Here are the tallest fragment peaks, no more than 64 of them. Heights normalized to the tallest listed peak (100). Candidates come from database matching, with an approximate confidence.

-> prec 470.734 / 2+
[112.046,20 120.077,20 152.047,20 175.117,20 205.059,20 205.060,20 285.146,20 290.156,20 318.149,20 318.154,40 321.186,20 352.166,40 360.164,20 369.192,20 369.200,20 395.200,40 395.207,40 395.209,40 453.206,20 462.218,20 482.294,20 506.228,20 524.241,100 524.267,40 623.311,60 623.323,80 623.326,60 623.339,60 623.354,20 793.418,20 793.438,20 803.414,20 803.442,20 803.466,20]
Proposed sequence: M[+15.9949]GLVEGYR
Posterior probability: 99%
Modified residues: oxidation on M1
Elemental formula: C40H65N11O13S
Monoisotopic mass: 939.4484 Da
Explained intensity: 32%
Backbone bonds with an ion: 6 of 7
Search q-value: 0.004
Explained peaks: {"175.117": "y1", "395.207": "y3", "524.241": "y4", "623.311": "y5", "793.418": "y7", "205.060": "b2", "318.149": "b3", "506.228": "y4-H2O", "290.156": "a3", "462.218": "precursor-NH3++"}

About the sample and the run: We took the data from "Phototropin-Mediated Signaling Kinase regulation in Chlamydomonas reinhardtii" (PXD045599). The sample is from Chlamydomonas reinhardtii. For digestion, trypsin was used. For these measurements the instrument was TripleTOF 5600.